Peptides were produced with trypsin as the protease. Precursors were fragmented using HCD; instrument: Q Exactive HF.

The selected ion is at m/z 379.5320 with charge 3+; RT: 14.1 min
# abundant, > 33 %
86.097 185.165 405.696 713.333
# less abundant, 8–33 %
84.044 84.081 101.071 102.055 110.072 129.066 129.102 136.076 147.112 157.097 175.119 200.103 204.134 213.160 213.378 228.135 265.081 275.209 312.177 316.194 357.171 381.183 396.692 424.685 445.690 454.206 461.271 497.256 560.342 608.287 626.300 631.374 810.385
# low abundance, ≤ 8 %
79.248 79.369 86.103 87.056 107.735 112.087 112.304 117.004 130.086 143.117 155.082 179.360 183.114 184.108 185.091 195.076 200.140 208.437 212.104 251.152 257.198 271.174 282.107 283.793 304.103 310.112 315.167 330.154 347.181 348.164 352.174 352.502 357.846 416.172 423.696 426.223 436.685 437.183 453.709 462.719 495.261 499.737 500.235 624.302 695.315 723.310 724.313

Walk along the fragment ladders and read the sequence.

Precursor record: m/z 379.5320 | charge 3+ | neutral mass 1135.574 Da.

Stepping through the y ions from the C-terminus, beginning from water plus a proton (19.018):
y1 175.119: +156.101 = R
y2 312.177: +137.058 = H
y3 426.223: +114.046 = N
y4 497.256: +71.033 = A
y5 626.300: +129.044 = E
y6 713.333: +87.033 = S
y7 810.385: +97.052 = P
From the final y ion to the whole peptide (MH+): 326.20 = an unassigned stretch

From these steps alone: <326.20>PSEANHR.

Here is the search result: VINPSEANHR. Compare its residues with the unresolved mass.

326.20 = VIN (calculated 326.195)
Peptide mass: 1135.573 Da (calculated).

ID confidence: very high
Peaks accounted for: imm L/I (86.10) | a2 (185.17) | y7^2 (405.70) | y6 (713.33) | y5 (626.30) | y4 (497.26) | y1 (175.12) | b2 (213.16) | y7 (810.39) | imm E-H2O (84.04) | imm H (110.07) | y6^2 (357.17) | y2 (312.18) | y7-H2O^2 (396.69) | y5-H2O (608.29) | imm E (102.06) | y8-NH3^2 (454.21) | int. IN (228.14) | int. PS-CO (157.10) | y8^2 (462.72) | y3 (426.22) | y6-H2O^2 (348.16) | int. NP-CO (184.11) | int. PS (185.09) | int. NP (212.10) | y8-H2O^2 (453.71) | imm R-NH3 (112.09) | imm N (87.06) | int. IN-CO (200.14)